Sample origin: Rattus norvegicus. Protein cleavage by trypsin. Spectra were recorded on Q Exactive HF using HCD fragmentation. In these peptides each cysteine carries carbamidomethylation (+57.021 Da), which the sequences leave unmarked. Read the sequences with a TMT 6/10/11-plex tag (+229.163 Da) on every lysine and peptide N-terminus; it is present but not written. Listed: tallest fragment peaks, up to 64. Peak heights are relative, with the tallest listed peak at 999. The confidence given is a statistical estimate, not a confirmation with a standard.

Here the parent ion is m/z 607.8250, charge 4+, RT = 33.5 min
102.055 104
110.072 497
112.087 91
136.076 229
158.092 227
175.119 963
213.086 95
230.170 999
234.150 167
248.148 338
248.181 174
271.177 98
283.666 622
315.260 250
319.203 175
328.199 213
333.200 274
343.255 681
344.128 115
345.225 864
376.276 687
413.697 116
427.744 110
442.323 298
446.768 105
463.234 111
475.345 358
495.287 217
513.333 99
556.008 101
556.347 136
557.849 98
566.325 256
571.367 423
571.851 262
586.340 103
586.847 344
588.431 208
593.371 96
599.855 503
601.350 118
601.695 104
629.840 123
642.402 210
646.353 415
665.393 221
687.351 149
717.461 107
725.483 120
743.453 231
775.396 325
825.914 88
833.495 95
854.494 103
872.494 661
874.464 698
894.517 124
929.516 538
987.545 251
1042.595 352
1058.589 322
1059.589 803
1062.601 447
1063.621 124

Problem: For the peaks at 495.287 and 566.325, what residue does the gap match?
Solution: Observed 71.038, residue mass 71.037, matched to alanine (A).

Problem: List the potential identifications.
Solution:
#1 QHAVINYDASMDEHLVK	firm

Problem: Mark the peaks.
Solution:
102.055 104 Imm-E
110.072 497 Imm-H
112.087 91 unknown
136.076 229 Imm-Y
158.092 227 unknown
175.119 963 unknown
213.086 95 unknown
230.170 999 whole tag
234.150 167 unknown
248.148 338 b(2)²⁺
248.181 174 unknown
271.177 98 unknown
283.666 622 b(3)²⁺
315.260 250 unknown
319.203 175 unknown
328.199 213 unknown
333.200 274 b(4)²⁺
343.255 681 unknown
344.128 115 unknown
345.225 864 unknown
376.276 687 y(1)
413.697 116 unknown
427.744 110 unknown
442.323 298 unknown
446.768 105 b(6)²⁺
463.234 111 unknown
475.345 358 y(2)
495.287 217 b(2)
513.333 99 unknown
556.008 101 unknown
556.347 136 unknown
557.849 98 unknown
566.325 256 b(3)
571.367 423 unknown
571.851 262 unknown
586.340 103 unknown
586.847 344 unknown
588.431 208 y(3)
593.371 96 unknown
599.855 503 unknown
601.350 118 unknown
601.695 104 unknown
629.840 123 y(9)²⁺
642.402 210 unknown
646.353 415 unknown
665.393 221 b(4)
687.351 149 y(10)²⁺
717.461 107 unknown
725.483 120 y(4)
743.453 231 unknown
775.396 325 unknown
825.914 88 unknown
833.495 95 unknown
854.494 103 unknown
872.494 661 unknown
874.464 698 unknown
894.517 124 unknown
929.516 538 unknown
987.545 251 unknown
1042.595 352 unknown
1058.589 322 unknown
1059.589 803 unknown
1062.601 447 unknown
1063.621 124 unknown

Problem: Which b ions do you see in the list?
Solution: b2, b3, b4 and b6.

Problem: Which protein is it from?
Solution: Centrosomal protein 170 (Cep170, A0A0G2K315), residues 42 to 58.

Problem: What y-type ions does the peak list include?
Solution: y1, y2, y3, y4, y9 and y10.